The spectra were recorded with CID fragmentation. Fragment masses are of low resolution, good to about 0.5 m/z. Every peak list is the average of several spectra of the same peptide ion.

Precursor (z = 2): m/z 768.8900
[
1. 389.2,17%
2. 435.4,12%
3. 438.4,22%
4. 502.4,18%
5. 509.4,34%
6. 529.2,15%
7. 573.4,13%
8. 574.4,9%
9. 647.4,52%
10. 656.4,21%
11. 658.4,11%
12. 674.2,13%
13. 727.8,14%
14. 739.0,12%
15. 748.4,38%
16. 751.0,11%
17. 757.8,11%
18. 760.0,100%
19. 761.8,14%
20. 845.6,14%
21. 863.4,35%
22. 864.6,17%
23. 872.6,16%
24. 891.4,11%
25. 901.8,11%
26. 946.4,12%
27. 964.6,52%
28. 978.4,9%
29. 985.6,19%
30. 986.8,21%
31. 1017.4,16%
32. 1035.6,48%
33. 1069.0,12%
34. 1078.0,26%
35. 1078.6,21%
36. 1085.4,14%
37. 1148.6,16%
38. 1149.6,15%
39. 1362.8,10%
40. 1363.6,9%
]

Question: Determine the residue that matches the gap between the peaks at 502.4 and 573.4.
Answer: Observed difference: 71.0. Matching residue: alanine (A). Residue mass: 71.0.

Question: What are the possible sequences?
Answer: GM(ox)LALATDTPDFLR, probability 0.99

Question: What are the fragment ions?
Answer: b4 at 389.2, y3 at 435.4, b5 at 502.4, y9-18^2 at 509.4, b6 at 573.4, y5 at 647.4, b7-18 at 656.4, y6 at 748.4, p-18^2 at 760.0, y7 at 863.4, y7 isotope at 864.6, y8 at 964.6, y9 at 1035.6, y10 at 1148.6, b13 at 1362.8

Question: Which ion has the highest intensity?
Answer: The peak at m/z 760.0 belongs to p-18^2, i.e. the whole peptide after loss of water.

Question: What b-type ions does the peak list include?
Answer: b4, b5, b6 and b13.

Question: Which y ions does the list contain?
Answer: y3, y5, y6, y7, y8, y9 and y10.